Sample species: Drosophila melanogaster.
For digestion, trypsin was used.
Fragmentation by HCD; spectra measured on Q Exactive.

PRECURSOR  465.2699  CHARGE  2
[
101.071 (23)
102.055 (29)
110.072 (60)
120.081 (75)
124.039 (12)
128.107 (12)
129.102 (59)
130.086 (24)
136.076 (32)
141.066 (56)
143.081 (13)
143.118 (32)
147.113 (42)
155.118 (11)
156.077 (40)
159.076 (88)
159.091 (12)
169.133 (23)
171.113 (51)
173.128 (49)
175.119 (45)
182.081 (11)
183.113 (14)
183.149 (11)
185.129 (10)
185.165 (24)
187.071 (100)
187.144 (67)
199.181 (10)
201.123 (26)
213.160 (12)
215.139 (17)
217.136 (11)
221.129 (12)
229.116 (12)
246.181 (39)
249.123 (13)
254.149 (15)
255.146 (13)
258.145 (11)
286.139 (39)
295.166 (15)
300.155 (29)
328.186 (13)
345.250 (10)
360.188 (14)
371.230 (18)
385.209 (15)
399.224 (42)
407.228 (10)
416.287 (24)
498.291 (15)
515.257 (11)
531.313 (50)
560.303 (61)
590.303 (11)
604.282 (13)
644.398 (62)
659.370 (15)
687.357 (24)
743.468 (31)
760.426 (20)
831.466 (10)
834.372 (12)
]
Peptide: GEVLDAVVK - confident, 99%
Modifications: none | Chemical formula: C41H72N10O14 | Calculated monoisotopic mass: 928.5229 Da | Bonds covered: 7 of 8 | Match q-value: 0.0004 | Protein's organism: Drosophila melanogaster | Residues whose order the peaks leave open: G1-E2
Explained peaks:
[
101.071 (23) ?
102.055 (29) immonium E
110.072 (60) ?
120.081 (75) ?
124.039 (12) ?
128.107 (12) ?
129.102 (59) y1-H2O
130.086 (24) y1-NH3
136.076 (32) ?
141.066 (56) ?
143.081 (13) ?
143.118 (32) ?
147.113 (42) y1
155.118 (11) ?
156.077 (40) ?
159.076 (88) a2
159.091 (12) ?
169.133 (23) ?
171.113 (51) ?
173.128 (49) ?
175.119 (45) ?
182.081 (11) ?
183.113 (14) ?
183.149 (11) ?
185.129 (10) ?
185.165 (24) ?
187.071 (100) b2
187.144 (67) ?
199.181 (10) ?
201.123 (26) ?
213.160 (12) ?
215.139 (17) ?
217.136 (11) ?
221.129 (12) ?
229.116 (12) ?
246.181 (39) y2
249.123 (13) ?
254.149 (15) ?
255.146 (13) ?
258.145 (11) a3
286.139 (39) b3
295.166 (15) ?
300.155 (29) internal LDA
328.186 (13) internal VLD
345.250 (10) y3
360.188 (14) ?
371.230 (18) a4
385.209 (15) internal DAVV
399.224 (42) b4
407.228 (10) ?
416.287 (24) y4
498.291 (15) ?
515.257 (11) ?
531.313 (50) y5
560.303 (61) ?
590.303 (11) ?
604.282 (13) ?
644.398 (62) y6
659.370 (15) ?
687.357 (24) ?
743.468 (31) y7
760.426 (20) ?
831.466 (10) ?
834.372 (12) ?
]